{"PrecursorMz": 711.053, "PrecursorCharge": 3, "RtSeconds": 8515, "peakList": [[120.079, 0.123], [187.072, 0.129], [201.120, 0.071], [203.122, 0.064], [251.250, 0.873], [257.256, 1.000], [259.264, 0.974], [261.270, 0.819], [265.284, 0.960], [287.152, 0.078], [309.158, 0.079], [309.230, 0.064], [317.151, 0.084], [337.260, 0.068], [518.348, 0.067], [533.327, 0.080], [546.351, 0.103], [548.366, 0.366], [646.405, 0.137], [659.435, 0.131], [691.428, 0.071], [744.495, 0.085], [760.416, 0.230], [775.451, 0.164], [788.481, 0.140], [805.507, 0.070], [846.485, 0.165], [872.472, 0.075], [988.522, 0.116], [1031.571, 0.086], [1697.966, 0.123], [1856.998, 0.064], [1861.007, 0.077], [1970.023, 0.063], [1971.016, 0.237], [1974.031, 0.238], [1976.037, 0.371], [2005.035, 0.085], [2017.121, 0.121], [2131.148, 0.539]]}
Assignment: (+304.21)-EVLEALGEVMVNRPRD (high)
Molecular formula: C85[13C]7H156N24[15N]2O29S
Monoisotopic mass: 2130.1428 Da
Observed mass: 2130.137 Da
Assignments: b2 at 533.327; b3 at 646.405; b4 at 775.451; b5 at 846.485; prec at 2131.148

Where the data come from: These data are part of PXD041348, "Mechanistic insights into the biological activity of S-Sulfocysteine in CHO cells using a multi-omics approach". The origin of the sample is Cricetulus griseus. Sample details: run type: fraction series; strain: CHO-K1 GS; material: cells; extract: tryptic peptides, high pH reversed-phase fraction; fraction: fraction 3. Protease used: trypsin. The peptides were measured on timsTOF Pro.